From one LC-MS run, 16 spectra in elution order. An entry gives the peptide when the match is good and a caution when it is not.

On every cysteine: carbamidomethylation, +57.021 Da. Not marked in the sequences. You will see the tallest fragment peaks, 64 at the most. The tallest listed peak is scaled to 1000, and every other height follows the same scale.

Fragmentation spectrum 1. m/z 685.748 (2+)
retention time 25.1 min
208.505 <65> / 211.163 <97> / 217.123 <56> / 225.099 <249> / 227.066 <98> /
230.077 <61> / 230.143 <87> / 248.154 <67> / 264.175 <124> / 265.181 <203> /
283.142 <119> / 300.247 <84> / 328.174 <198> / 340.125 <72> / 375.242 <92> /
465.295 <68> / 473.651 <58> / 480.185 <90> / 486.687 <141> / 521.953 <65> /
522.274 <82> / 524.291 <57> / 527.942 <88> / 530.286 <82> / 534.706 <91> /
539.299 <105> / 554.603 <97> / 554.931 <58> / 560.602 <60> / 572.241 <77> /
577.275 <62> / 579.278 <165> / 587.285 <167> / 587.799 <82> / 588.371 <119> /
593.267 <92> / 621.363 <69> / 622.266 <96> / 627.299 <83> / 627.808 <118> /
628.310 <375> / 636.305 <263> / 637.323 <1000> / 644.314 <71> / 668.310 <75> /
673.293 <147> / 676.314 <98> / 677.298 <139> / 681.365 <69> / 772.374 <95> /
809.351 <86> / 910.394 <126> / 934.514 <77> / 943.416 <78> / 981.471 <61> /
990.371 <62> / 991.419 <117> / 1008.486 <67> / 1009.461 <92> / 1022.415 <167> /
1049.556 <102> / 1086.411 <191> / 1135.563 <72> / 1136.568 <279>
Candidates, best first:
1. SVGGDS(ph)DTEDM(ox)R(+6) 60%
2. S(ph)VGGDSDTEDM(ox)R(+6) 25%
Peak annotations (best match):
ion	m/z
y2	328.174
y4	572.241
y5	673.293
y2-CH4SO	264.175
y8-H3PO4++	486.687
y10-H3PO4	1086.411
b4-H2O	283.142

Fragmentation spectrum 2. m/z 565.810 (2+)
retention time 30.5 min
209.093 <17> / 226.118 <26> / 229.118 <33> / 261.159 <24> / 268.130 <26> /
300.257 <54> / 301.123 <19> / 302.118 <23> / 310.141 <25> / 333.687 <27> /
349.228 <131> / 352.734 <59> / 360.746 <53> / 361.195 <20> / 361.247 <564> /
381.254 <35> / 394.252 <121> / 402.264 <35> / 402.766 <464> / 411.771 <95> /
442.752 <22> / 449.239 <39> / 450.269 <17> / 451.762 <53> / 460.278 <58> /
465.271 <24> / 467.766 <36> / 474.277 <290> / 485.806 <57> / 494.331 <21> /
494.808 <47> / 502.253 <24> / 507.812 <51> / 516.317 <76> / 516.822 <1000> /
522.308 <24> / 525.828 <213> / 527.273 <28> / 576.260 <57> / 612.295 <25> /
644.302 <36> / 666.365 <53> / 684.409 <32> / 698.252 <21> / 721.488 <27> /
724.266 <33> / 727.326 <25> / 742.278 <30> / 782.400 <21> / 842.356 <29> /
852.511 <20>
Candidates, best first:
1. LDT(ph)PLR(+6)PAR(+6) 99%
Peak annotations:
ion	m/z
y3	349.228
y6	721.488
y6++	361.247
y7++	451.762
b2	229.118
b6	782.400
y4-NH3	494.331
y6-NH3++	352.734
y7-H3PO4++	402.766
y7-H2O++	442.752
y8-H3PO4++	460.278
b6-H3PO4	684.409
b8-H3PO4	852.511
parent-H3PO4++	516.822

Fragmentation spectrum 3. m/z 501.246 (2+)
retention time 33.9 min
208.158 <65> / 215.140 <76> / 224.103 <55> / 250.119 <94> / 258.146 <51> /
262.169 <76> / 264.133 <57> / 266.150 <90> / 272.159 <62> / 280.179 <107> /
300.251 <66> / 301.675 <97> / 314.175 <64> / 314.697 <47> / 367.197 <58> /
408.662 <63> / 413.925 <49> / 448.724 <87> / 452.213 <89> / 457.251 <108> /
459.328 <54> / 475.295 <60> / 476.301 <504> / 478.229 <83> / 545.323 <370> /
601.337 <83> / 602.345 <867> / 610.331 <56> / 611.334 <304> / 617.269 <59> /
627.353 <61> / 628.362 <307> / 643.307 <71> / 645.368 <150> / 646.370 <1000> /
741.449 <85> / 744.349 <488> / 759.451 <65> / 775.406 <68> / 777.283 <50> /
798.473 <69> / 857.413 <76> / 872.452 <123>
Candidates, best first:
1. SGITS(ph)PVEK(+4) 99%
Peak annotations:
ion	m/z
y2	280.179
y4	476.301
y5	643.307
y6	744.349
b3	258.146
y2-H2O	262.169
y5-H3PO4	545.323
y6-H3PO4	646.370
y7-H3PO4	759.451
y8-H2O++	448.724
int(IT)	215.140
int(GIT)	272.159

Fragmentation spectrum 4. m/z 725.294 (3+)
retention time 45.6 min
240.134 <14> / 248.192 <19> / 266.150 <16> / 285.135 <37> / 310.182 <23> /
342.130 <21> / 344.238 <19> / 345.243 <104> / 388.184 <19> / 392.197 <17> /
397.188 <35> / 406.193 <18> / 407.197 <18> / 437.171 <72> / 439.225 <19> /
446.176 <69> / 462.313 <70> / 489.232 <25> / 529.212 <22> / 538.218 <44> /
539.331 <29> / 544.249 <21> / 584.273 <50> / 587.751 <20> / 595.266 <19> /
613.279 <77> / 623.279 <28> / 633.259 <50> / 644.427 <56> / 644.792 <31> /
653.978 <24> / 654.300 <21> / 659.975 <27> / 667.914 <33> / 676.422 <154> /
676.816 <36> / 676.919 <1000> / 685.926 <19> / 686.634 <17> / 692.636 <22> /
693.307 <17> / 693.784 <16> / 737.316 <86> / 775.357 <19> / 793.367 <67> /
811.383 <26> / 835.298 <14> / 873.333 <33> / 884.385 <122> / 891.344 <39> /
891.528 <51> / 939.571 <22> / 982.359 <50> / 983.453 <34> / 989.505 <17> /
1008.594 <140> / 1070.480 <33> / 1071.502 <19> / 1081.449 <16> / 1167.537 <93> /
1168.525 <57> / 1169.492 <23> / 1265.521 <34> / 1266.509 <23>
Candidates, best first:
1. ER(+6)DHS(ph)PTPSVFNS(ph)DEER(+6) 90%
2. ER(+6)DHSPT(ph)PSVFNS(ph)DEER(+6) 10%
Peak annotations (best match):
ion	m/z
y2	310.182
y3	439.225
y6	835.298
y7	982.359
y8	1081.449
y10	1265.521
y10++	633.259
b3	407.197
b4	544.249
y5-H3PO4	623.279
y6-H3PO4	737.316
y7-H3PO4	884.385
y8-H3PO4	983.453
y9-H3PO4	1070.480
y10-H3PO4	1167.537
y10-H3PO4++	584.273
b5-H3PO4	613.279
b7-H3PO4	811.383
b7-H2O	891.344
b7-H3PO4++	406.193
b7-H2O++	446.176
b9-H2O++	538.218
b10-H2O++	587.751
parent-H3PO4+++	692.636

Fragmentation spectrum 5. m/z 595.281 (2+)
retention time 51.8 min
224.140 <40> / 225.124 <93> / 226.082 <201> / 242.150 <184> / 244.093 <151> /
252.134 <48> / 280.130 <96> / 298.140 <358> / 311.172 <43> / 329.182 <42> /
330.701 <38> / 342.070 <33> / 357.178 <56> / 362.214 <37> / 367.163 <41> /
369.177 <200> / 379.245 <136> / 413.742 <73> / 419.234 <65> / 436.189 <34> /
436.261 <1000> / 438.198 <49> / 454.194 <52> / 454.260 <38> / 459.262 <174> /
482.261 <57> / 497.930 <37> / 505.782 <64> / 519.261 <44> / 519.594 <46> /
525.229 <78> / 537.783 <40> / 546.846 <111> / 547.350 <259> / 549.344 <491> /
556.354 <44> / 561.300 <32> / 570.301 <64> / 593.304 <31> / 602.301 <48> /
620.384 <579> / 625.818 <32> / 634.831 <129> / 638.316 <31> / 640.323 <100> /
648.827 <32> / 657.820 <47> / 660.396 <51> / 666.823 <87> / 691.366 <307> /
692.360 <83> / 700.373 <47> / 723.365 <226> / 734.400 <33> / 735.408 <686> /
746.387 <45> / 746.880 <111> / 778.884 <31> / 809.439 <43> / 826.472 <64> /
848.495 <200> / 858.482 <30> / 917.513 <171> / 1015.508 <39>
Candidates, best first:
1. SSS(ph)LDALGPTR(+6) 95%
Peak annotations:
ion	m/z
y3	379.245
y4	436.261
y5	549.344
y6	620.384
y7	735.408
y8	848.495
y9	1015.508
b3	342.070
y3-NH3	362.214
y4-NH3	419.234
y9-H3PO4	917.513
y9-H3PO4++	459.262
b3-H3PO4	244.093
b4-H3PO4	357.178
int(ALG)	242.150

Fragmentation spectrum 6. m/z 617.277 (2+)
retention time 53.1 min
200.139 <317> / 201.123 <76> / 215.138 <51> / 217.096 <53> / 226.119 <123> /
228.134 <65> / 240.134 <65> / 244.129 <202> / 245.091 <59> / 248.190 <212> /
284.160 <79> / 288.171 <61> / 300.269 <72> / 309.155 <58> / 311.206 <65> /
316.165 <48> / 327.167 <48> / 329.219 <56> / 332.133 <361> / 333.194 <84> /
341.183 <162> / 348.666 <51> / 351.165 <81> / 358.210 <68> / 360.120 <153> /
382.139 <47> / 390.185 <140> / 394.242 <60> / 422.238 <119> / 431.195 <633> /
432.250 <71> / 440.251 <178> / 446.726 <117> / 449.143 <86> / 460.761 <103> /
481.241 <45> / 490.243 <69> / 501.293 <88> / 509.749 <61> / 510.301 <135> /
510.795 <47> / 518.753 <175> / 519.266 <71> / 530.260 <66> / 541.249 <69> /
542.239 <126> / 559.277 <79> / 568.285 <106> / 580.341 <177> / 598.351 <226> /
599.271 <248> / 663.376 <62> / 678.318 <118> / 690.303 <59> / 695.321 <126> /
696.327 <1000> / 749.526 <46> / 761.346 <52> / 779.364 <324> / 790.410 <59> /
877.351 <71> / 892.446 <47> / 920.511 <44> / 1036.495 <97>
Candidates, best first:
1. VGSLT(ph)PPSS(ph)PK(+4) 90%
2. VGSLT(ph)PPS(ph)SPK(+4) 10%
Peak annotations (best match):
ion	m/z
y2	248.190
y5	599.271
y6	696.327
y6++	348.666
b3	244.129
y5-H3PO4	501.293
y6-H3PO4	598.351
y6-H2O	678.318
y7-H3PO4	779.364
y7-H3PO4++	390.185
y8-H3PO4	892.446
y8-H3PO4++	446.726
y9-H3PO4++	490.243
y10-H3PO4	1036.495
y10-H3PO4++	518.753
b3-H2O	226.119
b5-H3PO4	440.251
parent-H3PO4++	568.285
int(SL)	201.123
int(SLT(ph))	382.139
int(PPSS(ph))	449.143

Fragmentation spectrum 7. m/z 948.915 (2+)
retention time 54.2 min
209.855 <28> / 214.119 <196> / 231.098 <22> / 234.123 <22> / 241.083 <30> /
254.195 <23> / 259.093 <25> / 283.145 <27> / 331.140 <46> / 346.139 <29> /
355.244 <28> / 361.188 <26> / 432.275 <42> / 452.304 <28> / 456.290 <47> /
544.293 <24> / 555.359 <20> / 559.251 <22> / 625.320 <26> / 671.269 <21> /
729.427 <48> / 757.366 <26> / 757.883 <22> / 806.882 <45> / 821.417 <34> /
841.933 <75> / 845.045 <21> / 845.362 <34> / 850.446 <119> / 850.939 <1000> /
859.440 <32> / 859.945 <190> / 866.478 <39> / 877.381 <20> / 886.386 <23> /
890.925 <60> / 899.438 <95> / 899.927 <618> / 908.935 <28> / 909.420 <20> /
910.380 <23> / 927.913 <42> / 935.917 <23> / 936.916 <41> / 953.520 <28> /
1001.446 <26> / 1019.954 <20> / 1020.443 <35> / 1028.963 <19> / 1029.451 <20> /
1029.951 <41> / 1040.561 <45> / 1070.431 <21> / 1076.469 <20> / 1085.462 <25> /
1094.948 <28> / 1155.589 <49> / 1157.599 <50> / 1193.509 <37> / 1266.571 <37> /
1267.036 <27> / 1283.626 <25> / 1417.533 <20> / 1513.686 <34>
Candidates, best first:
1. S(ph)VSR(+6)GS(ph)YQLQAQMNR(+6) 15%
2. SVS(ph)R(+6)GS(ph)YQLQAQMNR(+6) 15%
Peak annotations (best match):
ion	m/z
y5	625.320
y7	866.478
y9	1157.599
y11-H3PO4	1283.626
y13-H2O++	806.882
parent-H3PO4++	899.927

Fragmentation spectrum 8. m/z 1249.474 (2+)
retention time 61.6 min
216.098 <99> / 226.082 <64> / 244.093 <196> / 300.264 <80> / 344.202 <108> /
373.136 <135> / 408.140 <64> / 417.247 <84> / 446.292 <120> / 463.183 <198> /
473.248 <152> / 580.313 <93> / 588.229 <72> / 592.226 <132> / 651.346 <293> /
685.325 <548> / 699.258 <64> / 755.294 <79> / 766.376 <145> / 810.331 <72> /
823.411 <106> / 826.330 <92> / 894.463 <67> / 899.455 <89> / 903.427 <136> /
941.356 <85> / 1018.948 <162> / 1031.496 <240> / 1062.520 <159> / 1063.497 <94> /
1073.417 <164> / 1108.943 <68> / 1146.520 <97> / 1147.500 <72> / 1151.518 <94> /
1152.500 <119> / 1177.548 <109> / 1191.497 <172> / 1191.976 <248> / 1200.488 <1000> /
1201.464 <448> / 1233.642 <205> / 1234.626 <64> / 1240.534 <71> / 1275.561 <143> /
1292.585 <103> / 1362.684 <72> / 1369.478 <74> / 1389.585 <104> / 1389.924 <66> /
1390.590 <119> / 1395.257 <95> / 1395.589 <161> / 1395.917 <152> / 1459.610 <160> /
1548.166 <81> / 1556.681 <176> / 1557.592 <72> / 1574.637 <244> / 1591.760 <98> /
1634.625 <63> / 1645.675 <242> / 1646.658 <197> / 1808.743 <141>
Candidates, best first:
1. PSYDEYADS(ph)DEDQHDAYLER 99%
Peak annotations:
ion	m/z
y3	417.247
y4	580.313
y5	651.346
y6	766.376
y7	903.427
y8	1031.496
y9	1146.520
y10	1275.561
y11	1390.590
y12	1557.592
b4	463.183
b5	592.226
b6	755.294
b7	826.330
b8	941.356
y12-H3PO4	1459.610
y13-H3PO4	1574.637
y14-H3PO4	1645.675
y15-H3PO4	1808.743
b12-H3PO4	1369.478
parent-H3PO4++	1200.488
int(DQ-CO)	216.098
int(DQ)	244.093
int(EDQ)	373.136
int(YDE)	408.140

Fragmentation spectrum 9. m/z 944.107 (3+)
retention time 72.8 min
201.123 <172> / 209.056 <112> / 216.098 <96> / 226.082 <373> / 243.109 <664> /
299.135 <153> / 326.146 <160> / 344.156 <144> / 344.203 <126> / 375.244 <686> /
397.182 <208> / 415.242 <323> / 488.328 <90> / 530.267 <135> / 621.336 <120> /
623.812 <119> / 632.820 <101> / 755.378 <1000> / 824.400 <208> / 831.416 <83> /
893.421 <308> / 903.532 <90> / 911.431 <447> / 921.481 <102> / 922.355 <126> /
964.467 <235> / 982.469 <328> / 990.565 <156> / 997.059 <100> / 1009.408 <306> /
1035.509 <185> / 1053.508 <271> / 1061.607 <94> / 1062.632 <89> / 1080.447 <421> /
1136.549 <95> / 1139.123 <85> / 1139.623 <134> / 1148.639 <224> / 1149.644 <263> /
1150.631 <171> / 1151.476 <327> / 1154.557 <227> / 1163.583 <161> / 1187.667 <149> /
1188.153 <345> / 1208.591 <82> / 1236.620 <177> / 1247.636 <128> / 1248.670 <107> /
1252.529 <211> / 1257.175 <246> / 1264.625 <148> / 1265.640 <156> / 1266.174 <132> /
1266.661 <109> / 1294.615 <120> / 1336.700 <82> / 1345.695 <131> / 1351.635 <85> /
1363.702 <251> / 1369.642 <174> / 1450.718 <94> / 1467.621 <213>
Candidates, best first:
1. NQTALDALHAQTVSQTAASS(ph)PQDAYR(+6) 99%
Peak annotations:
ion	m/z
y2	344.203
y3	415.242
y4	530.267
y6	755.378
y8	1009.408
y9	1080.447
y10	1151.476
y11	1252.529
y13	1467.621
y24++	1294.615
b2	243.109
b3	344.156
b10	1035.509
b11	1163.583
b12	1264.625
b12++	632.820
b13	1363.702
b14	1450.718
y7-H3PO4	824.400
y9-H3PO4	982.469
y10-H3PO4	1053.508
y11-H3PO4	1154.557
y13-H3PO4	1369.642
b2-NH3	226.082
b3-H2O	326.146
b4-H2O	397.182
b12-H2O++	623.812
b13-H2O	1345.695
b16-H2O++	831.416
int(TV)	201.123
int(SQ)	216.098

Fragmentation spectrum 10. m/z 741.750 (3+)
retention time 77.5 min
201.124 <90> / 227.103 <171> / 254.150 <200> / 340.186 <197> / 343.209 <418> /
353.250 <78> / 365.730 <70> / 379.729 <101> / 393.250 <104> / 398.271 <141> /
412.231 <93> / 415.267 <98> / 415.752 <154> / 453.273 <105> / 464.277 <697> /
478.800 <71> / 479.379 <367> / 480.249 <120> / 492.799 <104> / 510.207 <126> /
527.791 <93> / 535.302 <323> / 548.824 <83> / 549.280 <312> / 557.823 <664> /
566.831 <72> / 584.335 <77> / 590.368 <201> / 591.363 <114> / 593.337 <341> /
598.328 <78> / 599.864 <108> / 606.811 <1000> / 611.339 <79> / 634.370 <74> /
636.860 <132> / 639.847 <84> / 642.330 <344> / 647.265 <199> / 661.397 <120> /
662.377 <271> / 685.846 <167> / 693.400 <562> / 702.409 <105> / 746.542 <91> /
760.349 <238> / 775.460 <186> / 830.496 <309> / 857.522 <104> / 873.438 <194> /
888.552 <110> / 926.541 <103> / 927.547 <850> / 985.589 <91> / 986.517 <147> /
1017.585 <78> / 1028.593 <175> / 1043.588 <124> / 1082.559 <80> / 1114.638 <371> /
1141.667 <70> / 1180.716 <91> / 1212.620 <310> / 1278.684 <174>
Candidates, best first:
1. K(+4)R(+6)PES(ph)PPSILTPPVVPTADK(+4) 85%
2. K(+4)R(+6)PESPPS(ph)ILTPPVVPTADK(+4) 5%
Peak annotations (best match):
ion	m/z
y5	535.302
y6	634.370
y8	830.496
y8++	415.752
y9	927.547
y9++	464.277
y10	1028.593
y11	1141.667
b9	1082.559
b10++	598.328
b5-H3PO4	590.368
b9-H3PO4++	492.799
b11-H2O	1278.684
b11-H3PO4++	599.864
b11-H2O++	639.847
int(PPVV)	393.250

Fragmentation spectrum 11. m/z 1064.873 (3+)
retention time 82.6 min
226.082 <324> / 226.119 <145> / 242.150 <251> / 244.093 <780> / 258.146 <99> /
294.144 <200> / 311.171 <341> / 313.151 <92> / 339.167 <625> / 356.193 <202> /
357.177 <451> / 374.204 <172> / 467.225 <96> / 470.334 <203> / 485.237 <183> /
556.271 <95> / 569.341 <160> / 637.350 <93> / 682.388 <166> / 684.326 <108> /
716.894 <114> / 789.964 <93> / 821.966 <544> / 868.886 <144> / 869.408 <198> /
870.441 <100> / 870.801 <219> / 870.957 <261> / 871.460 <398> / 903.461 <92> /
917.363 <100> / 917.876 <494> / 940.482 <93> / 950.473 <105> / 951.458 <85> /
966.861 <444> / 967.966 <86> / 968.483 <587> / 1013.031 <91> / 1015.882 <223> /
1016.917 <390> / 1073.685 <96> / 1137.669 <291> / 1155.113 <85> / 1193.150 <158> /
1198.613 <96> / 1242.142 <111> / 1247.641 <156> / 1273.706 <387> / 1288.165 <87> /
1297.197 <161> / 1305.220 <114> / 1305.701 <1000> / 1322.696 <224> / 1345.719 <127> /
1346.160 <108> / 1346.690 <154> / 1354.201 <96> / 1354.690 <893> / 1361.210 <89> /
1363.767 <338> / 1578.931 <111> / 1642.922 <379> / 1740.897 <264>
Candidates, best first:
1. ENLQPQSSGVQGQVPIS(ph)PEPLQR(+6)PEM(ox)LK(+4) 90%
Peak annotations:
ion	m/z
y5	637.350
y9	1137.669
y9++	569.341
y11	1363.767
y11++	682.388
y14	1740.897
y14++	870.957
y17++	1013.031
y20++	1155.113
y21++	1198.613
y22++	1242.142
y24++	1354.690
b2	244.093
b3	357.177
b4	485.237
y12-H3PO4++	716.894
y14-H3PO4	1642.922
y14-H3PO4++	821.966
y22-H3PO4++	1193.150
y24-H3PO4++	1305.701
y24-CH4SO++	1322.696
y24-NH3++	1346.160
b2-H2O	226.082
b3-H2O	339.167
b4-H2O	467.225
int(QP)	226.119
int(LQ)	242.150
int(PQS)	313.151
int(NLQ)	356.193
int(PQSSGV)	556.271
y14++ isotope	871.460

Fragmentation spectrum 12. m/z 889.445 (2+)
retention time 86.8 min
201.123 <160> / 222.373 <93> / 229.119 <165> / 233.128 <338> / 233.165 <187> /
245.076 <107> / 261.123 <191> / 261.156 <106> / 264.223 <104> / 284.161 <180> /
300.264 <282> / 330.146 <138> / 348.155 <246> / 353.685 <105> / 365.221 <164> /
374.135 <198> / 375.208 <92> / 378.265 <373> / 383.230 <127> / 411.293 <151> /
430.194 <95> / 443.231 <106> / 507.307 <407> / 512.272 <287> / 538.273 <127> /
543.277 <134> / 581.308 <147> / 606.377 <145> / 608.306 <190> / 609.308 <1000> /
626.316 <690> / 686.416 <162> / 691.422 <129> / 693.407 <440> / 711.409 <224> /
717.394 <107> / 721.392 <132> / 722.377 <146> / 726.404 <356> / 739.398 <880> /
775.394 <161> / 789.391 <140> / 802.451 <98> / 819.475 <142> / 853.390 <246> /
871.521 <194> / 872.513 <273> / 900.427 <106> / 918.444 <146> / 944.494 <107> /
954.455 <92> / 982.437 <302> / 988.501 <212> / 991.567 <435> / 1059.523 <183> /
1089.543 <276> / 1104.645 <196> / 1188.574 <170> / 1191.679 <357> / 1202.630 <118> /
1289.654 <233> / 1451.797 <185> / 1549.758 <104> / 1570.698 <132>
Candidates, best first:
1. VEPYSLTAQQSS(ph)LIR(+6) 70%
2. VEPYSLTAQQS(ph)SLIR(+6) 25%
Peak annotations (best match):
ion	m/z
y6	789.391
y8	988.501
y9	1089.543
y10	1202.630
y11	1289.654
y13	1549.758
y13++	775.394
b2	229.119
y6-H3PO4	691.422
y7-H3PO4	819.475
y7-NH3	900.427
y9-H3PO4	991.567
y10-H3PO4	1104.645
y11-H3PO4	1191.679
y13-H3PO4	1451.797
y13-H3PO4++	726.404
a2	201.123
int(PYS-H2O)	330.146
int(PYS)	348.155

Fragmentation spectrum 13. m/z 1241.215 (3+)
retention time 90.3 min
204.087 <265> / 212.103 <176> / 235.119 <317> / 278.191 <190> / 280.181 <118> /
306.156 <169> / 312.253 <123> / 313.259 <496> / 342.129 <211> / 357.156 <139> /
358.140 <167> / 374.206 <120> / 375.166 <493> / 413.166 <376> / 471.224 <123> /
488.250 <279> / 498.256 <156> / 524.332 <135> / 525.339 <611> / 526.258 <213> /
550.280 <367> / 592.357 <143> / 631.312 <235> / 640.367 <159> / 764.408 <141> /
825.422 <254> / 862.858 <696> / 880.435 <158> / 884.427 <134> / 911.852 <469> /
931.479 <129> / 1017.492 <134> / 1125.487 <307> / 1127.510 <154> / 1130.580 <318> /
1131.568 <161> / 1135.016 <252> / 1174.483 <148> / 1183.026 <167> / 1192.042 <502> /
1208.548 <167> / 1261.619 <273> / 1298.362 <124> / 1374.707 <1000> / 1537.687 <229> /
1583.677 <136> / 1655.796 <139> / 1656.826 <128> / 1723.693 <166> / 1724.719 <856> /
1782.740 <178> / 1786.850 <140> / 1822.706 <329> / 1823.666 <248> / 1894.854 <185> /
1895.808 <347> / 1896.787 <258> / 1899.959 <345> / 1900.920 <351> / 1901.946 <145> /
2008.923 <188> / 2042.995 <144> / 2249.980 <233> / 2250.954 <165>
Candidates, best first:
1. MLPHAPGVQMQAIPEDAIPEES(ph)GDEDEDDPDK(+4)R(+6) 90%
Peak annotations:
ion	m/z
y2	313.259
y4	525.339
y5	640.367
y7	884.427
y15	1822.706
y15++	911.852
y20++	1174.483
b5	550.280
b9	931.479
b12	1261.619
b12++	631.312
b13	1374.707
b17	1786.850
b18	1899.959
y15-H3PO4	1724.719
y15-H3PO4++	862.858
y20-H3PO4	2249.980
y20-H3PO4++	1125.487
y28-H3PO4++	1537.687
parent-H3PO4+++	1208.548
int(PH)	235.119
int(PHA)	306.156
int(PED)	342.129
int(PEDA)	413.166

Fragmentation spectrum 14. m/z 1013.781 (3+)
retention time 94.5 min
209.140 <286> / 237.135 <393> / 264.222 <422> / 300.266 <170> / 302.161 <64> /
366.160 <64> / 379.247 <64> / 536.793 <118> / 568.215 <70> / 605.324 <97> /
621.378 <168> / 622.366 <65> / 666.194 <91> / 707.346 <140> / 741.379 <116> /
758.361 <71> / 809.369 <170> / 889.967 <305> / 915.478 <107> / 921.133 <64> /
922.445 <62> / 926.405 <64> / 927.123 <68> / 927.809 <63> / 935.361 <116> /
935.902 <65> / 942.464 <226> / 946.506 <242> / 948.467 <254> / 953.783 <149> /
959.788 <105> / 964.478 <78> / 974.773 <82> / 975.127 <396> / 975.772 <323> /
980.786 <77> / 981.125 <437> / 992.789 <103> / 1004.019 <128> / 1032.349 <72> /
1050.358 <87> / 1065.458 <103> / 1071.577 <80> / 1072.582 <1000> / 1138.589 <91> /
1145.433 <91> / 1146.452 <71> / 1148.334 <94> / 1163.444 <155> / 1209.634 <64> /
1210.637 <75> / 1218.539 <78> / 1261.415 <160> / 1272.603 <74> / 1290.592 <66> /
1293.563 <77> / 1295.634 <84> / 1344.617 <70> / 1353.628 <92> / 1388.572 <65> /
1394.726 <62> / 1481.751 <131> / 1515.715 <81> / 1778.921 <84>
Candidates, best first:
1. HVM(ox)S(ph)DS(ph)SLDLPTVSGQHPPAADIEDLK(+4) 55%
2. HVM(ox)S(ph)DSS(ph)LDLPTVSGQHPPAADIEDLK(+4) 35%
Peak annotations (best match):
ion	m/z
y2	264.222
y3	379.247
y5	621.378
y10	1072.582
y10++	536.793
y11	1209.634
y11++	605.324
y13	1394.726
y14	1481.751
y14++	741.379
y17	1778.921
y17++	889.967
y18++	946.506
y19++	1004.019
b2	237.135
b5	666.194
b9	1148.334
b10	1261.415
b25++	1388.572
y22-H3PO4++	1138.589
b3-H2O	366.160
b5-H3PO4	568.215
b9-H3PO4	1050.358
b10-H3PO4	1163.444
a2	209.140
parent-H3PO4+++	981.125
y11 isotope	1210.637

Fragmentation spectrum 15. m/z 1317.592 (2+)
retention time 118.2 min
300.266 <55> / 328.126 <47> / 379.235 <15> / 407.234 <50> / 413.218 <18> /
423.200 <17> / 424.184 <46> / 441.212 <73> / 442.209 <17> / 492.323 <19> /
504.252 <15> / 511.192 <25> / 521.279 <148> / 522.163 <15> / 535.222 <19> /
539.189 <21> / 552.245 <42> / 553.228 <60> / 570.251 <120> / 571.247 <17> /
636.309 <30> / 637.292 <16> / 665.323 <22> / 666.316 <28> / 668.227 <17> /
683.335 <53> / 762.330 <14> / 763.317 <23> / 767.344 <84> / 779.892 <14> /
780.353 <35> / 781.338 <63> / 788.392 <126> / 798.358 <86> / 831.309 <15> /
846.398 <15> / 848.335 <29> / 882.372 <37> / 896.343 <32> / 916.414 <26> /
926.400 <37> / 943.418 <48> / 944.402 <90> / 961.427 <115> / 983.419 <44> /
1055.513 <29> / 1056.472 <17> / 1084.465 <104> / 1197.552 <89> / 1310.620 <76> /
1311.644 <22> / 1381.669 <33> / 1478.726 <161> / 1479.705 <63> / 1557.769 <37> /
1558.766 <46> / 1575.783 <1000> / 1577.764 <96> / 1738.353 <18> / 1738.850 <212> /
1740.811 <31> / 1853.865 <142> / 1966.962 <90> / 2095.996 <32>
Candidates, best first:
1. SGS(ph)NLELDYPPALLTTDMDNPER(+6) 50%
2. S(ph)GSNLELDYPPALLTTDMDNPER(+6) 50%
Peak annotations (best match):
ion	m/z
y3	407.234
y4	521.279
y5	636.309
y6	767.344
y7	882.372
y8	983.419
y9	1084.465
y10	1197.552
y11	1310.620
y12	1381.669
y13	1478.726
y14	1575.783
y14++	788.392
y15	1738.850
y16	1853.865
y17	1966.962
y18	2095.996
b5	539.189
b6	668.227
b8	896.343
y4-NH3	504.252
y14-H2O	1557.769
y14-NH3	1558.766
y14-NH3++	779.892
b4-H3PO4	328.126
b5-H3PO4	441.212
b5-NH3	522.163
b6-H3PO4	570.251
b7-H3PO4	683.335
b8-H3PO4	798.358
b9-H3PO4	961.427
a5	511.192
int(PPAL)	379.235

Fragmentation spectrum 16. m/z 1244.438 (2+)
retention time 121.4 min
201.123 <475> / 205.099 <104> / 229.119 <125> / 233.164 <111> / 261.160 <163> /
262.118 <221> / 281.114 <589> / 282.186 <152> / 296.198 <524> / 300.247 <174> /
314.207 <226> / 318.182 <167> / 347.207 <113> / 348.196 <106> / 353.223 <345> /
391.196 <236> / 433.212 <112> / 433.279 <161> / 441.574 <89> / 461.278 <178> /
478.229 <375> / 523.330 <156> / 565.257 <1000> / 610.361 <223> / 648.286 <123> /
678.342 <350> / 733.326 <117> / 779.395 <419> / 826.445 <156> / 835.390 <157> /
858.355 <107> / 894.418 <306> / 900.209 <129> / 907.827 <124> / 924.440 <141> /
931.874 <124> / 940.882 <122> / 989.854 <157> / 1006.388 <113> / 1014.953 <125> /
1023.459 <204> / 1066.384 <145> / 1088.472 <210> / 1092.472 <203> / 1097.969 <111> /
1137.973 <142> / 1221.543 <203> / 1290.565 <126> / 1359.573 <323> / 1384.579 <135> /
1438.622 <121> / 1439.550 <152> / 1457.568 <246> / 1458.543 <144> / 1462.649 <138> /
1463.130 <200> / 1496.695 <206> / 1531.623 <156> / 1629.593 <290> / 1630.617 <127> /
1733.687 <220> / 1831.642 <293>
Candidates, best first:
1. LSLFSDGDS(ph)S(ph)ES(ph)EDTLSSSER 80%
2. LSLFS(ph)DGDS(ph)SES(ph)EDTLSSSER 10%
3. LSLFS(ph)DGDSS(ph)ES(ph)EDTLSSSER 10%
Peak annotations (best match):
ion	m/z
y3	391.196
y4	478.229
y5	565.257
y6	678.342
y7	779.395
y8	894.418
y9	1023.459
b2	201.123
b3	314.207
b4	461.278
b8	835.390
y10-H3PO4	1092.472
y11-H3PO4	1221.543
b3-H2O	296.198
a4	433.279

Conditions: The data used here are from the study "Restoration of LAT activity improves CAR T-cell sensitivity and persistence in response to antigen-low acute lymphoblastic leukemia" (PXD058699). This sample is of Homo sapiens origin. Sample conditions: strain: Jurkat (CD22BBz CAR clone) co-incubated with NALM6; material: cells; time: 15 min co-incubation; extract: phosphopeptides (TiO2 and Fe-NTA enrichment); fraction: high pH fraction 5. Peptides were produced with trypsin as the protease. For these measurements the instrument was Q Exactive HF-X and fragmentation was done by HCD.